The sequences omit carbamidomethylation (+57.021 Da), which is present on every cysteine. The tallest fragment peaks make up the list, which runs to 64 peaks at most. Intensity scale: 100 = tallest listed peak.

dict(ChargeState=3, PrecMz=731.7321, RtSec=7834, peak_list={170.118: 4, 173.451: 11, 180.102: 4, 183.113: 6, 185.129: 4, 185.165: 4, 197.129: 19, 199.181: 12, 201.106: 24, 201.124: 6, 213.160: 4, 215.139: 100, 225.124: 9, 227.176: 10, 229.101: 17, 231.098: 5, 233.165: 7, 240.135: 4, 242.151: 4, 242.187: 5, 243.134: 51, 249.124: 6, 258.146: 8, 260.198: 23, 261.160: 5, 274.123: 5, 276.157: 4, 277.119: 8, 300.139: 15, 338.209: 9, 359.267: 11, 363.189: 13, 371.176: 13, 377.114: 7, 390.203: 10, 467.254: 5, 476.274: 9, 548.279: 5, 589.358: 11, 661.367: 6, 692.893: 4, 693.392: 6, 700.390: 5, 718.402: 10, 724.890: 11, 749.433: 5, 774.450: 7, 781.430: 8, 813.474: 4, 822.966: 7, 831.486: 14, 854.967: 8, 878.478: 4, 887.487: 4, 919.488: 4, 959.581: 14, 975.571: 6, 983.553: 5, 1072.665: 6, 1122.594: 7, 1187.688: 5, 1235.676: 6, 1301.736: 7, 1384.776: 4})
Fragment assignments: y2 +LK (260.198); y3 +V (359.267); y5 +TE (589.358); y6 +E (718.402); y7 +L (831.486); y8 +K (959.581); y9 +L (1072.665); y10 +D (1187.688); y11 +N (1301.736); y12^2 +M[+15.9949] (724.890); y13^2 +L (781.430); y14^2 +F (854.967); y15^2 +E (919.488); b2 +EI (243.134); y2-H2O (242.187); y6-H2O (700.390); y7-H2O (813.474); y12-CH4SO (1384.776); y12-CH4SO^2 (692.893); y13-CH4SO^2 (749.433); y14-CH4SO^2 (822.966); y15-CH4SO^2 (887.487); b2-H2O (225.124); b3-H2O (338.209); b4-H2O (467.254); a2 (215.139); int. VL-CO (185.165); int. IL-CO (199.181); int. VL (213.160); int. IL (227.176); int. ET (231.098); int. FL-CO (233.165); int. EF-CO (249.124); int. FL (261.160); int. EF (277.119); int. M[+15.9949]ND (377.114); int. LEF (390.203); y12-CH4SO^2 iso1 (693.392)
Interpretation: EILEFLM[+15.9949]NDLKLETEVLK (confident)
Formula: C99H165N21O32S
Precursor mass error: +4.3 ppm
Explained intensity: 66%
Backbone bonds with an ion: 14 of 17
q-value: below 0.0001
Species: Fusobacterium nucleatum

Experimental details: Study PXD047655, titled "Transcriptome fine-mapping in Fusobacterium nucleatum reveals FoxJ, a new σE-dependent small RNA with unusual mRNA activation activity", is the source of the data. Source species: Fusobacterium nucleatum subsp. nucleatum ATCC 23726. Sample details: strain: ATCC 23726; material: cells; genome: NZ_CP028109.1. The peptides come from proteins digested with trypsin. MS/MS on Orbitrap Fusion, fragmentation by HCD.